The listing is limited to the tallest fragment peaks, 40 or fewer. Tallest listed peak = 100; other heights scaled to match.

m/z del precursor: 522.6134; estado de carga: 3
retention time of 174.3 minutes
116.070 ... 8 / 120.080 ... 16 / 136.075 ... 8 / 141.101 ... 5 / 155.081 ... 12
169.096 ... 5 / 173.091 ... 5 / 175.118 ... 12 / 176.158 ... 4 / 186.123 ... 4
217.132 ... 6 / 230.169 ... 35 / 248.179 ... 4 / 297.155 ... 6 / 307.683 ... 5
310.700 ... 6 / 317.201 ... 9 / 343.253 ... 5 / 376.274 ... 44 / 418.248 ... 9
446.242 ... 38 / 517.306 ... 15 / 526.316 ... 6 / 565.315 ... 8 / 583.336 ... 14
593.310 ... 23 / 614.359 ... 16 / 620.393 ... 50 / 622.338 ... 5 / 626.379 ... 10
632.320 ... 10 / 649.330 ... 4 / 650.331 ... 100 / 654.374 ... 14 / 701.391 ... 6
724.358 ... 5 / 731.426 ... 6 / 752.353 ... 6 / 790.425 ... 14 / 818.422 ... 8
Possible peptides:
#1 (+229.16)-LNS(+79.97)GALSPGITAR - very strong
Molecular formula: C61[13C]4H114N18[15N]O23P
Theoretical neutral mass: 1564.8177 Da
Error: +0.4 ppm
Intensity explained: 24%
Cleavages seen: 6 of 12
Source protein: Ion transport domain-containing protein (CHLRE_02g112200v5, A0A2K3E314)
Position in protein: 1548-1560
Precursor neutral mass: 1564.818 Da
Order taken from the database: N2-A5, G9-A12
Peak labels: 175.118 (y1); 230.169 (whole tag); 307.683 (y6²⁺); 343.253 (b1); 517.306 (y5); 526.316 (b3-H3PO4); 583.336 (b4-H3PO4); 614.359 (y6); 654.374 (b5-H3PO4); 701.391 (y7); 724.358 (a5); 752.353 (b5)
Probable co-eluting peptide: (+229.16)-SEFGPAQPFK(+229.16) [z=3] - 376.274 (y1); 446.242 (b2); 593.310 (b3); 620.393 (y3); 650.331 (b4); 818.422 (b6)

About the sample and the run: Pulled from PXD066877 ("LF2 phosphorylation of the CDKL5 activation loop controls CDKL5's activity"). Sample: Chlamydomonas reinhardtii. The sample: method: TMT 6-plex, Q Exactive Plus. Proteins were proteolysed with trypsin. Peptides were fragmented with HCD.